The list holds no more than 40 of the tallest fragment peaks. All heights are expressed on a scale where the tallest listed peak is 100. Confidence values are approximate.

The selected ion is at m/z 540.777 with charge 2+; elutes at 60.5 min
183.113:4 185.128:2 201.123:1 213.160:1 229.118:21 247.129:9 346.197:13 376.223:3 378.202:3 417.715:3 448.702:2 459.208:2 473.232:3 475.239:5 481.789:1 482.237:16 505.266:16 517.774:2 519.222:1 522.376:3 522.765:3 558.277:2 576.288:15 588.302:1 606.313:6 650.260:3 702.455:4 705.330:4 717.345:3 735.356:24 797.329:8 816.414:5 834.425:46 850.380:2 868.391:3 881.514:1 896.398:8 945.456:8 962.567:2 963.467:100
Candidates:
1) VLYETEVEV (99%)
Modifications: none | Theoretical neutral mass: 1079.5387 Da | Matched intensity: 80% | Backbone bonds with an ion: 7 of 8 | Taxon: Homo sapiens | Observed mass: 1079.539 Da | Order taken from the database: V1-L2
Explained peaks:
247.13: y2
346.20: y3
475.24: y4
576.29: y5
705.33: y6
868.39: y7
213.16: b2
376.22: b3
505.27: b4
606.31: b5
735.36: b6
834.43: b7
963.47: b8
229.12: y2-18
558.28: y5-18
850.38: y7-18
588.30: b5-18
717.35: b6-18
816.41: b7-18
945.46: b8-18
459.21: ETEV internal

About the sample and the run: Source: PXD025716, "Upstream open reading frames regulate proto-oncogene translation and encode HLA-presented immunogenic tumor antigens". Origin (species): Homo sapiens. Sample details: material: CD34-enriched hematopoietic progenitor cells from mobilized blood; clinical group: benign (no hematological malignancy); extract: HLA class I peptides (W6/32 immunoaffinity); method: nano-LC-MS/MS, Orbitrap Fusion Lumos, CID, positive. The peptides were analyzed without enzymatic digestion. Tandem mass spectra were obtained by CID.